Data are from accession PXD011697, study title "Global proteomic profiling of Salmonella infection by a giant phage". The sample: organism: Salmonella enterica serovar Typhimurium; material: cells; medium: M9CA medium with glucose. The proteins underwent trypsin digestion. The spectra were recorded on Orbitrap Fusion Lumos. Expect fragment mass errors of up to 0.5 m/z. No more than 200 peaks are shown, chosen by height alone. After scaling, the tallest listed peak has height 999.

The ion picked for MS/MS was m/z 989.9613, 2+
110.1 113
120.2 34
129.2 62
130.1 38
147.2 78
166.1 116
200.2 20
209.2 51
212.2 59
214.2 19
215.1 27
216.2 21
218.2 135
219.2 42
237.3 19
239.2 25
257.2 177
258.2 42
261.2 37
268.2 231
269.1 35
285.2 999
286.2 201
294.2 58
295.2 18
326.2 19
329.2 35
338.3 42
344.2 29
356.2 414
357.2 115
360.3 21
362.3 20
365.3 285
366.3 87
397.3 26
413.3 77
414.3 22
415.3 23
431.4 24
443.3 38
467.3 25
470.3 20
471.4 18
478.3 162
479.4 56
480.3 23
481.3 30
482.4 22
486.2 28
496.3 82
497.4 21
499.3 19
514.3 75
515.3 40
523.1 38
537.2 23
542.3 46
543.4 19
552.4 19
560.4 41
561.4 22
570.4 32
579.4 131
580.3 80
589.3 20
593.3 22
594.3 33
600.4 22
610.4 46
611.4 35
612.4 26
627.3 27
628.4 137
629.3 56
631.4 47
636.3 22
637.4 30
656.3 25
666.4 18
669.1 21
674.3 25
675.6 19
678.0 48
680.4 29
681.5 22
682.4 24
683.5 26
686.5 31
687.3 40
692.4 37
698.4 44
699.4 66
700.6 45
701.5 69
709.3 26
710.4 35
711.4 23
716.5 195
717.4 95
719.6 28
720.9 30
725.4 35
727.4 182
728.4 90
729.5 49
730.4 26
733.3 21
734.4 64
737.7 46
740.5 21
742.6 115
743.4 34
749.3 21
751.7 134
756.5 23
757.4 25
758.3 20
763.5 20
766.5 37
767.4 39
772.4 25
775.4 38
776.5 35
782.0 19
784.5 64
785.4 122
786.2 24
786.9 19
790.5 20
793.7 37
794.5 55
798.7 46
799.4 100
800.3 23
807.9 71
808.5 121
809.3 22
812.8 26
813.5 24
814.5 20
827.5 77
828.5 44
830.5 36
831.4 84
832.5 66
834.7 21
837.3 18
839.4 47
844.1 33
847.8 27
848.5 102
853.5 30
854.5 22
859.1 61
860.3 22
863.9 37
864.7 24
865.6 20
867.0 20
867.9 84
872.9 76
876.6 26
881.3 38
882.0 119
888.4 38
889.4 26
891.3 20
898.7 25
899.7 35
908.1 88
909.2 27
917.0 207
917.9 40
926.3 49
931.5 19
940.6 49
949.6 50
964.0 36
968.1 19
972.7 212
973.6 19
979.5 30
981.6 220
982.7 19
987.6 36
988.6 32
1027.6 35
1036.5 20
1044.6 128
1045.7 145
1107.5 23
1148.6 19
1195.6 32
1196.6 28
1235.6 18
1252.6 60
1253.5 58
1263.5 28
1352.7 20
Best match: FHAGTNVGC(+47.98)GRDHTLFAK
Chance of being right: 0.90
Mods: trioxidation on C9
Elemental formula: C84H127N27O27S
Calculated monoisotopic mass: 1977.9115 Da
Error: -1.8 ppm
Intensity explained: 41%
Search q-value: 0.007
Fragment assignments: y1 147.2, y2 218.2, y3 365.3, y4 478.3, y5 579.4, y6 716.5, y7 831.4, y8 987.6, y9 1044.6, y10 1195.6, b2 285.2, b3 356.2, b4 413.3, b5 514.3, b6 628.4, b7 727.4, b12 1263.5, y1-H2O 129.2, y6-H2O 698.4, y7-H2O 813.5, y9-NH3 1027.6, b2-NH3 268.2, b3-H2O 338.3, b5-H2O 496.3, b7-NH3 710.4, b8-H2O 766.5, b8-NH3 767.4, a2 257.2, a8 756.5, imm. H 110.1, b3 13C 357.2, y3 13C 366.3, b4 13C 414.3, y4 13C 479.4, b5-H2O 13C 497.4, b6 13C 629.3, y6 13C 717.4, b7 13C 728.4, y10 13C 1196.6